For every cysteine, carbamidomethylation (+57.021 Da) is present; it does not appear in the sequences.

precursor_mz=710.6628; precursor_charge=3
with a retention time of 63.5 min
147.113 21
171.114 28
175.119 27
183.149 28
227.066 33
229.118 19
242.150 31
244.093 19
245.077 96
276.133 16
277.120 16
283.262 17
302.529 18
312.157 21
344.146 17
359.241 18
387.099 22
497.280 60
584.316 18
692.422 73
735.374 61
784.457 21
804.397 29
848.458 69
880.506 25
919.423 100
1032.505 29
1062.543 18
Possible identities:
1. QDCPLCAEFESTPHVLAR	90%
Modified residues: only the fixed ones
Molecular formula: C90H140N26O30S2
Calculated monoisotopic mass: 2128.9670 Da
Error: -0.2 ppm
Explained intensity: 23%
Peak assignments: y(1) = 175.119 | b(2)-17 = 227.066 | b(2) = 244.093 | y(3) = 359.241 | b(3)-17 = 387.099 | y(6) = 692.422 | y(8) = 880.506

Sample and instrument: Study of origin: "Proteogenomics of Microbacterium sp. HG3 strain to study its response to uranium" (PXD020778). Origin (species): Microbacterium sp. Digestion was done with trypsin. These spectra were measured on Q Exactive HF.